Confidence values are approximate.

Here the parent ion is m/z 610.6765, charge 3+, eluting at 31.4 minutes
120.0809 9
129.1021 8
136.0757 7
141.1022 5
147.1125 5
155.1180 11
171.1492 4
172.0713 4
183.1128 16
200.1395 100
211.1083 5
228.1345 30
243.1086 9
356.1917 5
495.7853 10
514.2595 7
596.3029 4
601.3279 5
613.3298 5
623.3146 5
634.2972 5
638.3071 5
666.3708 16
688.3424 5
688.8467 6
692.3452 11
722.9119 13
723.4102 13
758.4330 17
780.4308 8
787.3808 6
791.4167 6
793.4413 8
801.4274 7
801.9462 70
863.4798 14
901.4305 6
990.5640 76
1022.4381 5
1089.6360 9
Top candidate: NLSAINQVPLH(cam)RPWK
Probability correct: 0.65
Peak identities: 129.1021 [y1-H2O+], 147.1125 [y1+], 200.1395 [a2+], 211.1083 [b2-NH3+], 228.1345 [b2+], 243.1086 [internal NQ], 356.1917 [internal INQ], 495.7853 [y7++], 596.3029 [b6-NH3+], 613.3298 [b6+], 666.3708 [y10++], 722.9119 [y11++], 723.4102 [y11++ iso1], 758.4330 [y12++], 780.4308 [y5+], 793.4413 [y13-NH3++], 801.9462 [y13++], 990.5640 [y7+], 1089.6360 [y8+]

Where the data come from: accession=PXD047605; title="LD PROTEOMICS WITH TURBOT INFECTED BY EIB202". The material is from Scophthalmus maximus. The sample: material: liver lipid droplets; time: 48 hours post-injection; treatment: PBS injection (control). The sample was digested using trypsin. Acquired on Q Exactive HF with HCD.